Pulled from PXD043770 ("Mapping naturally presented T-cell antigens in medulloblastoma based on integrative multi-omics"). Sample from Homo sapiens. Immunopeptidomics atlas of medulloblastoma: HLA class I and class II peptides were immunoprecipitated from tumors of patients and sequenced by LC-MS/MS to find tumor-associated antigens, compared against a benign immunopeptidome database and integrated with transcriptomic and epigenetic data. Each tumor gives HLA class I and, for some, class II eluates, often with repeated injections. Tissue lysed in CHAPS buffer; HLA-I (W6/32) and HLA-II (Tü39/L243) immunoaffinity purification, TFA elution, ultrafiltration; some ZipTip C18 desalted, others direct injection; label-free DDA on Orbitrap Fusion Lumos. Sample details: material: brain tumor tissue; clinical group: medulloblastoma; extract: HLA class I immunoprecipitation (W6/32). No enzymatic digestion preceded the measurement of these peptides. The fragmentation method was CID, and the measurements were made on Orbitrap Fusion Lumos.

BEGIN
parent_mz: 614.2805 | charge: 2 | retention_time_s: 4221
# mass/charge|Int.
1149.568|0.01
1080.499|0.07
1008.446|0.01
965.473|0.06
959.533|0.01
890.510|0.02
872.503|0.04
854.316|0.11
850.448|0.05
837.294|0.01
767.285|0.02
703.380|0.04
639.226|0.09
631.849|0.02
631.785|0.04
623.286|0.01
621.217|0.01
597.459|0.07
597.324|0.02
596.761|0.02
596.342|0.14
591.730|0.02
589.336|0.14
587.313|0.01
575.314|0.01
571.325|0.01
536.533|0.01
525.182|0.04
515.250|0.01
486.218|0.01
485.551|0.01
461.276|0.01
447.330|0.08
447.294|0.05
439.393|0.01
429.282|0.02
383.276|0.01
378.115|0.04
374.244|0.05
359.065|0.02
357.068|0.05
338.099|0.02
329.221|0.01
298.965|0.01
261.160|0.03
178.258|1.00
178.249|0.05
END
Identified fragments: 378.115 -> y3 +DDE | 525.182 -> y4 +F | 639.226 -> y5 +N | 767.285 -> y6 +Q | 854.316 -> y7 +S | 261.160 -> b2 +FL | 374.244 -> b3 +L | 461.276 -> b4 +S | 589.336 -> b5 +Q | 703.380 -> b6 +N | 850.448 -> b7 +F | 965.473 -> b8 +D | 1080.499 -> b9 +D | 621.217 -> y5-H2O | 837.294 -> y7-NH3 | 571.325 -> b5-H2O
Top hit: FLLSQNFDDE [99%]
Modified residues: none
Elemental formula: C55H78N12O20
Calculated mass: 1226.5455 Da
Precursor error: +0.7 ppm
Matched intensity: 30%
Bonds covered: 8 of 9
Source protein: UV excision repair protein RAD23 homolog A (RAD23A, P54725)
Residues: 354-363
Precursor neutral mass: 1226.546 Da
Stretches of unproven order: F1-L2